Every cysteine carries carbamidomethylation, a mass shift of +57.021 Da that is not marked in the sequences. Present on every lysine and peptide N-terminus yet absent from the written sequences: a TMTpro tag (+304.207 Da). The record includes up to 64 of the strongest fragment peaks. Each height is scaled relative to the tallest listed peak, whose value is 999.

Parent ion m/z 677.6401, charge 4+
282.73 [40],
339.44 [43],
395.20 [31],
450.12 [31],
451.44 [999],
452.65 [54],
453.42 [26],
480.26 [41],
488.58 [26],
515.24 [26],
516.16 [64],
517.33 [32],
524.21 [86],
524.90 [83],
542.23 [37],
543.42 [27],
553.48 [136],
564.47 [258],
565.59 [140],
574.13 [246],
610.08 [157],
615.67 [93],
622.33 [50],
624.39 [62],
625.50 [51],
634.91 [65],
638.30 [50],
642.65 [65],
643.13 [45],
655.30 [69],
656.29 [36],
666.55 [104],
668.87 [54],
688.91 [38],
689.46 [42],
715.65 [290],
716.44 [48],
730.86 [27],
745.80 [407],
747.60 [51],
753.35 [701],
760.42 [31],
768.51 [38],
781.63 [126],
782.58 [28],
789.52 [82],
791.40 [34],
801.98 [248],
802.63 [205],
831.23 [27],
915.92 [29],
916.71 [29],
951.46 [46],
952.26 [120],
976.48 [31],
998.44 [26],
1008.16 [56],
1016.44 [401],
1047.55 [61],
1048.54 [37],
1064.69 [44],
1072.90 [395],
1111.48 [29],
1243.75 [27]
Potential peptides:
1. IVENSEAVTEILNNAELLK | confident
Error: +0.5 ppm
Matched intensity: 57%
Residues the ladder does not order: I1-N4, S5-E6, N13-E16
Marked peaks:
451.44,y1
745.80,b11(2+)
1016.44,b16(2+)
1072.90,b17(2+)
564.47,y2
801.98,b12(2+)
574.13,b8(2+)
610.08,y8(2+)
553.48,y7(2+)
781.63,y11(2+)
666.55,y9(2+)
615.67,b9-H2O(2+)
524.21,b7(2+)
789.52,y4-NH3
624.39,b9(2+)
1047.55,b7
688.91,b10(2+)
1048.54,b7 isotope
760.42,b4
976.48,b6
730.86,y10(2+)
831.23,y12(2+)

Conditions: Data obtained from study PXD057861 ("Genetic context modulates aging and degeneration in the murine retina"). This one is from Mus musculus. Conditions of this sample: material: retina; mixed conditions: nine mouse strains at 4, 12 and 18 months, both sexes, plus pooled carrier channel. Protein digestion was performed with trypsin. The spectra come from Orbitrap Eclipse, and fragmentation was by CID. MS2 resolution: low (0.5 m/z tolerance).